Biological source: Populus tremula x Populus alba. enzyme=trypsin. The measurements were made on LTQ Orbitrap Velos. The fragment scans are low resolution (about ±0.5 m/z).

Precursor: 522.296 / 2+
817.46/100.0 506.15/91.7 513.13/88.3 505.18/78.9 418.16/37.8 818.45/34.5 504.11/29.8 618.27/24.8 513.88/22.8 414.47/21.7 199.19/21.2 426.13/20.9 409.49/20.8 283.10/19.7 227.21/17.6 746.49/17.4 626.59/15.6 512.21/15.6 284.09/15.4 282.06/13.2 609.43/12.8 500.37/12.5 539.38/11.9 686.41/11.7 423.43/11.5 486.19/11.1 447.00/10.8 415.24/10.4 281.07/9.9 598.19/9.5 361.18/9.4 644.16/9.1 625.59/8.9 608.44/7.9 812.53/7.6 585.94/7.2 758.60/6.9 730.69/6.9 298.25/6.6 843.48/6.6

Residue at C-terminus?
R (arginine).

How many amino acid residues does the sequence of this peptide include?
A total of 10 residues.

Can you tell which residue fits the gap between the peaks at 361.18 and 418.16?
They sit 56.98 apart, and that matches glycine (G) (residue mass 57.02).

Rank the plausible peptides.
LIAQLSGEGR (99%)

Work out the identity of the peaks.
361.18 = y3 | 418.16 = y4 | 505.18 = y5 | 618.27 = y6 | 746.49 = y7 | 817.46 = y8 | 227.21 = b2 | 298.25 = b3 | 426.13 = b4 | 539.38 = b5 | 626.59 = b6 | 812.53 = b8 | 608.44 = b6-H2O | 609.43 = b6-NH3 | 199.19 = a2 | 409.49 = y8²⁺ or b4-NH3 | 513.13 = precursor-H2O²⁺ | 818.45 = y8 M+1

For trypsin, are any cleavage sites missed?
No missed sites.

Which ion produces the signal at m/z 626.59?
The peak at m/z 626.59 is b6: the first 6 residues (LIAQLS), charge 1+.